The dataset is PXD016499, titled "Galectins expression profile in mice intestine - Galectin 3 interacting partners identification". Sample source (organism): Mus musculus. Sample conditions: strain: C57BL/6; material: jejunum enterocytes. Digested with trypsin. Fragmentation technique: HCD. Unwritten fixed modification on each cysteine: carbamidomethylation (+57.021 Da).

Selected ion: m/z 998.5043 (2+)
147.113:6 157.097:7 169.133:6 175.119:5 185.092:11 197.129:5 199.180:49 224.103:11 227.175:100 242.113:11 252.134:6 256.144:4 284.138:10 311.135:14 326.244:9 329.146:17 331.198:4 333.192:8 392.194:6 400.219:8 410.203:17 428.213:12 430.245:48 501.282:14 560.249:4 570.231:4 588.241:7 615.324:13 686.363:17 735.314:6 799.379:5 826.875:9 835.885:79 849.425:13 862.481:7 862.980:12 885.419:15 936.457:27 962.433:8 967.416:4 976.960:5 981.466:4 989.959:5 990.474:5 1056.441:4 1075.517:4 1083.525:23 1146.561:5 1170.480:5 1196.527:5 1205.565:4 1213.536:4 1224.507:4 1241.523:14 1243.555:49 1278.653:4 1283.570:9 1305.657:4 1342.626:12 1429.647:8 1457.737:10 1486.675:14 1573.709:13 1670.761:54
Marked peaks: 147.113 = y1 +K; 333.192 = y2 +W; 430.245 = y3 +P; 501.282 = y4 +A; 615.324 = y5 +N; 686.363 = y6 +A; 849.425 = y7 +Y; 936.457 = y8 +S; 1083.525 = y9 +F; 1243.555 = y10 +C; 1342.626 = y11 +V; 1429.647 = y12 +S; 1486.675 = y13 +G; 1573.709 = y14 +S; 1670.761 = y15 +P; 835.885 = y15++; 885.419 = y16++ +V; 227.175 = b2 +LL; 326.244 = b3 +V; 826.875 = y15-H2O++; 199.180 = a2; 157.097 = int. PS-CO; 169.133 = int. VP-CO; 185.092 = int. PS; 197.129 = int. VP; 224.103 = int. PSG-H2O; 242.113 = int. PSG; 256.144 = int. PW-CO; 284.138 = int. PW; 329.146 = int. PSGS; 428.213 = int. PSGSV; 588.241 = int. PSGSVC
Match: LLVPSGSVCFSYANAPWK - confident, 99%
PTMs: only the fixed ones; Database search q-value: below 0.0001; Precursor neutral mass: 1994.994 Da; Stretches of unproven order: none
Probably mixed in: ADHQPLTEASYVNLPTIALCNTDSPLR, charge 3, m/z 999.50; its peaks: 175.119 = y1; 962.433 = y8; 1075.517 = y9; 1146.561 = y10; 1457.737 = y13